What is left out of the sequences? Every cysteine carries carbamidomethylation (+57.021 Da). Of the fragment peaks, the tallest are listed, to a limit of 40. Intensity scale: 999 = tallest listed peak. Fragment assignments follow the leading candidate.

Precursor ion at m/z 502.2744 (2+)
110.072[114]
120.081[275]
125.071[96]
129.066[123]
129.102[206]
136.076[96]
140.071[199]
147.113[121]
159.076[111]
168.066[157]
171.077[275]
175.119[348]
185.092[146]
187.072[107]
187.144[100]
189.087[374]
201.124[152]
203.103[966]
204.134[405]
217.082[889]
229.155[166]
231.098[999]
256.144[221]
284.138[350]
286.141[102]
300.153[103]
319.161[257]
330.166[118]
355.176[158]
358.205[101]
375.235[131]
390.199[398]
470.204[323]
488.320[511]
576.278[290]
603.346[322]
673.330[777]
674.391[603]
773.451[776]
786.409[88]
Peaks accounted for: 175.119 y1; 375.235 y3; 488.320 y4; 603.346 y5; 773.451 y7; 231.098 b2; 330.166 b3; 358.205 y3-NH3; 203.103 a2; 159.076 int AD-CO; 187.072 int AD; 201.124 int LS; 286.141 int VAD; 300.153 int EVA
Suggested sequence: TEVADILSR
How sure: very high
Chemical formula: C42H74N12O16 | Theoretical neutral mass: 1002.5346 Da | Error: -0.3 ppm | Share of listed intensity explained: 40% | Bonds covered: 6 of 8 | Measured neutral mass: 1002.534 Da

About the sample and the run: Species listed for the study: Spodoptera frugiperda and Trichoplusia ni. Sample conditions: strain: Sf21; material: cells; extract: tryptic peptides, high pH reversed-phase prefractionated; method: MaxQuant Andromeda peak list, HCD FTMS. The digest was prepared with trypsin. Peaks come from MaxQuant's processed lists, in which most multiply charged fragments are given as 1+.